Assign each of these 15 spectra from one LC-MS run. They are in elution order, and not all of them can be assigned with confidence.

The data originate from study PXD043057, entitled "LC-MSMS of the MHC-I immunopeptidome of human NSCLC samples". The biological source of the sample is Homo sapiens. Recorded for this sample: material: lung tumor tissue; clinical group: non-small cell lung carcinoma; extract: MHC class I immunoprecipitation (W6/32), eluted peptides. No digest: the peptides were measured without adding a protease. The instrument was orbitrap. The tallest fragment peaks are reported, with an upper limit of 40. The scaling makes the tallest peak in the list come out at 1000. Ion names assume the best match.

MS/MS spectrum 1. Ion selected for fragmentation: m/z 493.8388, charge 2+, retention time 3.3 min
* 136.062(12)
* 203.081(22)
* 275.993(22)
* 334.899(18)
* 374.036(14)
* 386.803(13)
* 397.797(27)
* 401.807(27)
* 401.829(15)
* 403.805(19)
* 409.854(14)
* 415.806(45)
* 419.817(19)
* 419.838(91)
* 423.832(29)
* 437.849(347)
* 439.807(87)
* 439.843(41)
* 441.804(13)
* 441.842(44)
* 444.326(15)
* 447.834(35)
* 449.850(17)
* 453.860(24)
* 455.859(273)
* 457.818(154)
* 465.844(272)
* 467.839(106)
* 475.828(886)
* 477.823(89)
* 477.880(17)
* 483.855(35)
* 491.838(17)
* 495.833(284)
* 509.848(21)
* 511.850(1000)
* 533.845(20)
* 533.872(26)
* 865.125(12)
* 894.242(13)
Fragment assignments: -
Peptide matches: no peptide assigned

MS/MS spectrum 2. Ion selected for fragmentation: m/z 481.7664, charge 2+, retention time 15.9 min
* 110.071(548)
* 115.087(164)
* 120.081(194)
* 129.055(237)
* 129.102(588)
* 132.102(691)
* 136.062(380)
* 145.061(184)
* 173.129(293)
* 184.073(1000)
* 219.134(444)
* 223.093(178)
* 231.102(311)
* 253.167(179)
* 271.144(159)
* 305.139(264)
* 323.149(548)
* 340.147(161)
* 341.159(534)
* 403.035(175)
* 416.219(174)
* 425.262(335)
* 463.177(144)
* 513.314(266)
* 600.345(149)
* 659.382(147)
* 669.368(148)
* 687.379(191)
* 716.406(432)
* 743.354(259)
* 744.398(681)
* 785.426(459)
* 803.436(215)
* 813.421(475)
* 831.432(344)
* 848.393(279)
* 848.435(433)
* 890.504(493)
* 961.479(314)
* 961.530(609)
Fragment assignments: 132.102 (y1); 219.134 (y2); 253.167 (b2-NH3); 416.219 (b8^2); 513.314 (b4); 600.345 (b5); 659.382 (a6); 669.368 (b6-H2O); 687.379 (b6); 716.406 (a7); 744.398 (b7); 803.436 (a8); 813.421 (b8-H2O); 831.432 (b8)
Peptide matches:
1. IRKDSSGSI [0.95]
Modifications: none | Error: -1.0 ppm | Stretches of unproven order: I1-D4

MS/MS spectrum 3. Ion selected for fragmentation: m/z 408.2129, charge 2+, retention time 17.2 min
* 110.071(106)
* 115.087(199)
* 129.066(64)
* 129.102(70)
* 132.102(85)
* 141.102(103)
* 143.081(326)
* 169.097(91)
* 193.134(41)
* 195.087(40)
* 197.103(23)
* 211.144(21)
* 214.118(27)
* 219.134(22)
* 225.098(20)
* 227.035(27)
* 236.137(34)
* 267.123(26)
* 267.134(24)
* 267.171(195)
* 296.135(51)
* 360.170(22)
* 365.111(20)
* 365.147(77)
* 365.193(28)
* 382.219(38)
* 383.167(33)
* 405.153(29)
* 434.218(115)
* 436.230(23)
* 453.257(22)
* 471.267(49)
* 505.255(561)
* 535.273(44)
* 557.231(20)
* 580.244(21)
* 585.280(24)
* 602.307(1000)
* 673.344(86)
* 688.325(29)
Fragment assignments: 115.087 (a2); 129.066 (int AG); 141.102 (int AP-CO); 143.081 (b2); 169.097 (int AP); 214.118 (b3); 360.170 (y3-NH3); 382.219 (int PAGR); 434.218 (y4); 453.257 (int PAGRA); 505.255 (y5); 585.280 (y6-NH3); 602.307 (y6); 673.344 (y7)
Peptide matches:
1. AAAPAGRAM [0.90]
Modifications: none | Error: -0.9 ppm | Stretches of unproven order: G6-M9

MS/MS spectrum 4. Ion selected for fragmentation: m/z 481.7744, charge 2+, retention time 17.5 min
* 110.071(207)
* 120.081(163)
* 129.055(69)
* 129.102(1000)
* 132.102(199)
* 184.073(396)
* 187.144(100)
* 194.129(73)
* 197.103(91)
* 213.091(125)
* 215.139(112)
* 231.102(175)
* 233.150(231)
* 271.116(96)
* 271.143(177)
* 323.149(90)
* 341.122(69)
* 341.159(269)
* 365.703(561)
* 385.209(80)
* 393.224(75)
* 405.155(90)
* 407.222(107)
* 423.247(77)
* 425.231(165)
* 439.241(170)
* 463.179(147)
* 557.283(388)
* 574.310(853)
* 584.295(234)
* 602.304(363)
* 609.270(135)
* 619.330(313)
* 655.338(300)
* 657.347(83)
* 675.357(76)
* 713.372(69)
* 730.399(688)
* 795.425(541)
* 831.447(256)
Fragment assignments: 132.102 (y1); 215.139 (y2-H2O); 233.150 (y2); 365.703 (b6^2); 407.222 (b7-H2O^2); 439.241 (b4); 574.310 (a5); 584.295 (b5-H2O); 602.304 (b5); 713.372 (b6-NH3); 730.399 (b6); 831.447 (b7)
Peptide matches:
1. RAPNYKTL [0.75]

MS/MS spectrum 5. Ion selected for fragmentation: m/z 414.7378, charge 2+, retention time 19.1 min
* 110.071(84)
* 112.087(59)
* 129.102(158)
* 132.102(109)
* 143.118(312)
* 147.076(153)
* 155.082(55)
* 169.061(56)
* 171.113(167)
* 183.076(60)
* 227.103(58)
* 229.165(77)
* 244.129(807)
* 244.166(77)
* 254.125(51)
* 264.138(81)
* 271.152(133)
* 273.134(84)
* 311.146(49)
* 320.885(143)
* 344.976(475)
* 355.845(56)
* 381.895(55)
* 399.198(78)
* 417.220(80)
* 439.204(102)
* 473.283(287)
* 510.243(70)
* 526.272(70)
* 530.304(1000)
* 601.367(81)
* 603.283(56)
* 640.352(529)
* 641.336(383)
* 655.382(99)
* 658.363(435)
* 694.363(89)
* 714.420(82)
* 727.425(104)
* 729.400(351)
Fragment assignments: 112.087 (immonium R-NH3); 132.102 (y1); 143.118 (a2); 171.113 (b2); 271.152 (int GGR); 473.283 (y5); 530.304 (y6); 641.336 (y7-NH3); 658.363 (y7); 729.400 (y8)
Peptide matches:
1. VAQGGGRAL [0.98]
Modifications: none | Error: -0.4 ppm | Stretches of unproven order: G5-A8

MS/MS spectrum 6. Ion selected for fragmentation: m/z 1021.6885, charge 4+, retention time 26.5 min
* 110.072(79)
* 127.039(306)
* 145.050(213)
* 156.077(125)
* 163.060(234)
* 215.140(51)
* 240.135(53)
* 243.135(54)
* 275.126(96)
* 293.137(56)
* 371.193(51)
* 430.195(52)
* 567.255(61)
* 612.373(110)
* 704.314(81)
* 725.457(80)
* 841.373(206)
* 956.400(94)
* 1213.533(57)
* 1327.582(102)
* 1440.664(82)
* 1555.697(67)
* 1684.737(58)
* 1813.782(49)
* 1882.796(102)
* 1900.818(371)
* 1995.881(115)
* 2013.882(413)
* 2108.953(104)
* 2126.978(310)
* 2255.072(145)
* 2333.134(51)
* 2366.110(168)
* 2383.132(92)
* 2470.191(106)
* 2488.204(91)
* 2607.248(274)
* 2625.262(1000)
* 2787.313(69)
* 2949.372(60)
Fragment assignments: -
Peptide matches: not identified

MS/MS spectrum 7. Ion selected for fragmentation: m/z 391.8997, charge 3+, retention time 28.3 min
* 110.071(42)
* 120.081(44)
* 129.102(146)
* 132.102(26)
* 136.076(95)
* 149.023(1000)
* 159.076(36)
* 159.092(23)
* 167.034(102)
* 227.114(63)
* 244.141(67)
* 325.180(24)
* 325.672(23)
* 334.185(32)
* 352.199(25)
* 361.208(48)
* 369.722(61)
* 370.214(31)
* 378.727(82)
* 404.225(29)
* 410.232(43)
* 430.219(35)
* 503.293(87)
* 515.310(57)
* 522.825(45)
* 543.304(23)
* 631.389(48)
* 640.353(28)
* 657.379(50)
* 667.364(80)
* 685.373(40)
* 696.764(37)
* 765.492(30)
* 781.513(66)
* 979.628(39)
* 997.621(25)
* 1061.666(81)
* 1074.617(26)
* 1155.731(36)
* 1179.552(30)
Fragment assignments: 159.092 (immonium W); 227.114 (b2-NH3); 244.141 (b2); 430.219 (b3); 503.293 (y4); 515.310 (a4); 543.304 (b4); 631.389 (y5)
Peptide matches:
1. SRWLKTRQV [0.90]
Modifications: none | Error: -0.5 ppm | Stretches of unproven order: S1-R2, T6-V9

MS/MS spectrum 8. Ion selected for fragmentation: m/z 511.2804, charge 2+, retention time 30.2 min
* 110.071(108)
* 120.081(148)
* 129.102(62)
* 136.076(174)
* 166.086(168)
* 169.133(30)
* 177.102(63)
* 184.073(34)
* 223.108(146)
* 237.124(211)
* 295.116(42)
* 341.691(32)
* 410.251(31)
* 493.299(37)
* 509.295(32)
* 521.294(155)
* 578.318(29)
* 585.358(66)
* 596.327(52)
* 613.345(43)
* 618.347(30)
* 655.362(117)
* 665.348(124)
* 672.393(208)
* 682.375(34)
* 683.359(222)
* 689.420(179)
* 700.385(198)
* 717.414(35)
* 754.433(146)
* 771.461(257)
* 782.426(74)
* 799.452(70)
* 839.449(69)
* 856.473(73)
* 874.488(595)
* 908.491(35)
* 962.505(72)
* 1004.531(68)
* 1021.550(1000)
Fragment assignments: -
Peptide matches: not identified

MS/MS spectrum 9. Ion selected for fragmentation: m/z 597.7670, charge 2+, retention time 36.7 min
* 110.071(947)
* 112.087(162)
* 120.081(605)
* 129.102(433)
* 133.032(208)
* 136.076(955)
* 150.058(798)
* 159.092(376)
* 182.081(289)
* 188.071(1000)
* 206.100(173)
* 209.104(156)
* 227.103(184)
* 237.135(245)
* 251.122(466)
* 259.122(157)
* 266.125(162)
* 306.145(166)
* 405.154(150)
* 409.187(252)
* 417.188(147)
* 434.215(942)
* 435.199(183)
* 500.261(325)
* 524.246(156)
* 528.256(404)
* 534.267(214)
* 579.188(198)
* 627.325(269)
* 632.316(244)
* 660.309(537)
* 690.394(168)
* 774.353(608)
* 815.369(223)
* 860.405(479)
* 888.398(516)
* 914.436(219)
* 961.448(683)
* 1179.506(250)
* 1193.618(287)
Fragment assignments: 110.071 (immonium H); 136.076 (immonium Y); 150.058 (y1); 500.261 (a4); 528.256 (b4); 627.325 (b5); 914.436 (b8)
Peptide matches:
1. VYQHVTGEMM [0.85]
Modifications: none | Error: -1.2 ppm | Stretches of unproven order: V1-H4, T6-E8
Apparently also in the isolation window: RYNPENNTW (2+, m/z 597.27): 306.145 (y2); 434.215 (b3); 660.309 (b5); 774.353 (b6); 888.398 (b7)

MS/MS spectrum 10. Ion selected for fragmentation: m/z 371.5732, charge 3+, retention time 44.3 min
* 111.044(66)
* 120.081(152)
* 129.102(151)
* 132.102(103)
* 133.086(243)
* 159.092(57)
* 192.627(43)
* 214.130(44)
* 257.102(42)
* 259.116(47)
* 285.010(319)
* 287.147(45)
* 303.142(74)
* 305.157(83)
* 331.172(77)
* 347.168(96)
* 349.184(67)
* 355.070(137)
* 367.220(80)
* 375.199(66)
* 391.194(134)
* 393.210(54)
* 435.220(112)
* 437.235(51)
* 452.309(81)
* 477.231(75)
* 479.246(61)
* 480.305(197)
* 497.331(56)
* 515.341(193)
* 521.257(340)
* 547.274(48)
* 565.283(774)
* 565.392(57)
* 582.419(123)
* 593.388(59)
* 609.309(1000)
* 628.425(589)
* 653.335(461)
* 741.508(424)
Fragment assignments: -
Peptide matches: unidentified

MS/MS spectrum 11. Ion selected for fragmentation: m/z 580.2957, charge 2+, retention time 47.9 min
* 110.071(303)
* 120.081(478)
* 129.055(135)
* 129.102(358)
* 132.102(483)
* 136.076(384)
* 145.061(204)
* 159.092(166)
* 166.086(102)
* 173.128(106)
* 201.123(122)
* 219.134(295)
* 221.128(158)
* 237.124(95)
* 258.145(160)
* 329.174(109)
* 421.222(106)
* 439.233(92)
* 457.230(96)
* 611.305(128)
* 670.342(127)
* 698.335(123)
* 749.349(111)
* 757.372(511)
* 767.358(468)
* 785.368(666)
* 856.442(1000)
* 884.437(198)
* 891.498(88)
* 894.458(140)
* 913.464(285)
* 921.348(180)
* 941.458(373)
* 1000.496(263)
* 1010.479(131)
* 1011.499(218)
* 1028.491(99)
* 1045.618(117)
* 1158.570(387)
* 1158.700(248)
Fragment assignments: 132.102 (y1); 159.092 (immonium W); 201.123 (y2-H2O); 219.134 (y2); 258.145 (y3-H2O); 457.230 (b4); 611.305 (b6); 670.342 (a7); 698.335 (b7); 757.372 (a8); 767.358 (b8-H2O); 785.368 (b8); 856.442 (a9); 884.437 (b9); 913.464 (a10); 941.458 (b10); 1000.496 (a11); 1010.479 (b11-H2O); 1028.491 (b11)
Peptide matches:
1. GRWGPGSSVGSL [0.99]
Modifications: none | Error: -1.1 ppm | Stretches of unproven order: G1-G4, P5-G6

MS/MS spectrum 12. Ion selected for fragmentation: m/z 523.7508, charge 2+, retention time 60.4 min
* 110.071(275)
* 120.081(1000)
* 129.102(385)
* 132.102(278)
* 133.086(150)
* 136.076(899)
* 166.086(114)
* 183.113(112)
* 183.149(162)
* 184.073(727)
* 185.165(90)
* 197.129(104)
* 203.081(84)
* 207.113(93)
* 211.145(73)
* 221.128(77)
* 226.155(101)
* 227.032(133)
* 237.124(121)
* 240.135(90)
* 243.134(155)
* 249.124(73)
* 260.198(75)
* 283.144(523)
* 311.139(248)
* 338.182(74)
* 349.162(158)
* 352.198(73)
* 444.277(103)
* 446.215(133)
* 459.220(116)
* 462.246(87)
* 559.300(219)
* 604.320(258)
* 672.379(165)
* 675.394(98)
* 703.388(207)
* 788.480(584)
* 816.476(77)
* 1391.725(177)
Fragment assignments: -
Peptide matches: not identified

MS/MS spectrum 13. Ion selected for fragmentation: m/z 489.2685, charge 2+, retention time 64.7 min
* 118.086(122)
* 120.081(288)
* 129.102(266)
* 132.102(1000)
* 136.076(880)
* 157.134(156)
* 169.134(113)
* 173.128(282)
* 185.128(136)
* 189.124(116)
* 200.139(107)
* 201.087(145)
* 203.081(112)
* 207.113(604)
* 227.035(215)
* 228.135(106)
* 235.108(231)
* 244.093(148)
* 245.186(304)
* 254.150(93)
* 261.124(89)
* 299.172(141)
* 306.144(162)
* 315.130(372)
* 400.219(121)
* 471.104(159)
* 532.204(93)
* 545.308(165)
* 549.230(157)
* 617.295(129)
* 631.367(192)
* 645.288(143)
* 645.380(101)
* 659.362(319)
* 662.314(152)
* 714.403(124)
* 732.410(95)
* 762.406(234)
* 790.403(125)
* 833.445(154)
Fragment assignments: 132.102 (y1); 136.076 (immonium Y); 157.134 (int IA-CO); 185.128 (int IA); 200.139 (int NI-CO); 201.087 (int AE); 207.113 (a2); 228.135 (int NI); 235.108 (b2); 244.093 (int EN); 245.186 (y2); 299.172 (int NIA); 306.144 (b3); 315.130 (int AEN); 532.204 (b5-NH3); 549.230 (b5); 645.288 (b6-NH3); 662.314 (b6)
Peptide matches:
1. AYAENIALL [0.95]
Modifications: none | Error: -0.5 ppm | Stretches of unproven order: A1-Y2, E4-N5

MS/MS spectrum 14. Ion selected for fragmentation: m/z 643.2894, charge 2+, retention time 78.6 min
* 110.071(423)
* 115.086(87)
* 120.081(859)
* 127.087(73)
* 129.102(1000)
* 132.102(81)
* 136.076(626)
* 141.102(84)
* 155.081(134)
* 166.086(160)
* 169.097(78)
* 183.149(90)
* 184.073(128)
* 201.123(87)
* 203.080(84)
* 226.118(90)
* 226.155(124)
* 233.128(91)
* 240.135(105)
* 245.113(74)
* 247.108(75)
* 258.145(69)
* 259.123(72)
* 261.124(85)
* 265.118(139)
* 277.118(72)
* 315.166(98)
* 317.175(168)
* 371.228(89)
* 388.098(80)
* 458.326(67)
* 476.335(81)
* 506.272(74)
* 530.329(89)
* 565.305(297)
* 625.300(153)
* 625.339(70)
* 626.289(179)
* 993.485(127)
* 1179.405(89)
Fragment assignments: -
Peptide matches: unknown

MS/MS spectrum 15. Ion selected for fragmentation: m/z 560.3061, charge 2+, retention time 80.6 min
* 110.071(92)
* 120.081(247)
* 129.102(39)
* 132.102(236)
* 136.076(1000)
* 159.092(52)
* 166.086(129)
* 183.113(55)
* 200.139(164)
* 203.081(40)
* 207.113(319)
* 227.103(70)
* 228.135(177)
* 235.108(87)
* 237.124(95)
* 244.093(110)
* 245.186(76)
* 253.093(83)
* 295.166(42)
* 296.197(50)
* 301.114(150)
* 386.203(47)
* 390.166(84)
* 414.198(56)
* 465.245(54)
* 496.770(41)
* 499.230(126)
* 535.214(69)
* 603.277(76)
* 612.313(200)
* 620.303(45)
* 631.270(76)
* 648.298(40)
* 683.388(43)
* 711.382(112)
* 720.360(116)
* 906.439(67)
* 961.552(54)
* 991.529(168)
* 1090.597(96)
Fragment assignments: 132.102 (y1); 136.076 (immonium Y); 207.113 (a2); 235.108 (b2); 245.186 (y2); 301.114 (int NEG); 414.198 (int NEGI); 535.214 (b5); 620.303 (a6); 631.270 (b6-NH3); 648.298 (b6)
Peptide matches:
1. AYNEGIINLL [0.90]
Modifications: none | Error: +0.4 ppm | Stretches of unproven order: A1-Y2, N3-G5, I7-N8